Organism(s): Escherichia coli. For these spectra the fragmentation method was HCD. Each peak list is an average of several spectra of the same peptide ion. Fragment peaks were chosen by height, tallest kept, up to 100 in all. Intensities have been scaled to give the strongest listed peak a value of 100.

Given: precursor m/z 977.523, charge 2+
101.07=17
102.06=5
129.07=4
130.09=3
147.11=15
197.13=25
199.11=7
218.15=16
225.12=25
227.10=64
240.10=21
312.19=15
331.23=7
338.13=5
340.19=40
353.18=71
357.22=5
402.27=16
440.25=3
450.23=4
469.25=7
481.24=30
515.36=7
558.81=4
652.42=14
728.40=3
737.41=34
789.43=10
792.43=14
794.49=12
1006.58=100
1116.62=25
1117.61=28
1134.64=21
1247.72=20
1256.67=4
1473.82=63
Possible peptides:
- Q(-17.03)LQQPEIQPN(+0.98)AAHLALAK - confident, 99%
Modifications: cyclisation to pyroglutamate on Q1 and deamidation on N10 | Chemical formula: C87H140N24O27 | Calculated monoisotopic mass: 1953.0320 Da | Cleavages seen: 13 of 17 | Protein: NAD-dependent protein deacylase (cobB, P75960) | Species: Escherichia coli | Order not shown by the fragments: Q1-L2, P5-E6, P9-N10
Marked peaks: 1006.58 (y(10)), 353.18 (b(3)), 227.10 (int(PE)), 1473.82 (y(14)), 340.19 (int(PEI)), 737.41 (y(14)^2), 481.24 (b(4)), 1117.61 (y(11)-NH3), 197.13 (a(2)), 225.12 (b(2)), 1134.64 (y(11)), 1247.72 (y(12)), 101.07 (Imm-Q), 402.27 (y(4)), 218.15 (y(2)), 147.11 (y(1)), 652.42 (y(6)), 792.43 (y(15)-H2O^2), 794.49 (y(8)), 515.36 (y(5)), 331.23 (y(3)), 199.11 (int(PE-CO)), 102.06 (Imm-E), 130.09 (y(1)-NH3), 728.40 (y(14)-H2O^2)